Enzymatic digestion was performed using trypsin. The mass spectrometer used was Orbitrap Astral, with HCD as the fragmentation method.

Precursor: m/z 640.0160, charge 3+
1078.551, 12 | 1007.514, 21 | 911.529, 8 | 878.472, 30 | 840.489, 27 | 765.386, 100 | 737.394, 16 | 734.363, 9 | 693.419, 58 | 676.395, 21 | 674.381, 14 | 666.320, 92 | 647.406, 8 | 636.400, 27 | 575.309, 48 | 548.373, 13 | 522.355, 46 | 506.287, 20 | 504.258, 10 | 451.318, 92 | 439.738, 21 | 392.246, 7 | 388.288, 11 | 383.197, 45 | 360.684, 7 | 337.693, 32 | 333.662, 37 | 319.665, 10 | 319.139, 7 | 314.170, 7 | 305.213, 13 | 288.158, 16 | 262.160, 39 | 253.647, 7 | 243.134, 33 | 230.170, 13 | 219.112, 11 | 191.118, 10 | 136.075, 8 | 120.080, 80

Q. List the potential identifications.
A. (+304.21)-SNC(+57.02)VLEAFGNAK(+304.21), confident, 99%

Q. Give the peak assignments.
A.
mz,ion
120.08,imm F
191.12,AF-CO internal
219.11,AF internal
243.13,LE internal
305.21,cleaved tag
314.17,LEA internal
319.14,FGN internal
392.25,b1
451.32,y1
506.29,b2
522.36,y2
636.40,y3
666.32,b3
676.40,y4-NH3
693.42,y4
737.39,a4
765.39,b4
840.49,y5
878.47,b5
911.53,y6
1007.51,b6
1078.55,b7

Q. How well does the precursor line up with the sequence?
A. The error is -0.7 ppm relative to the theoretical m/z of 640.0165.

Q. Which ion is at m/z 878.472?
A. The ion b5 gives the peak at m/z 878.472; it corresponds to the first 5 residues (SNCVL), charge 1+.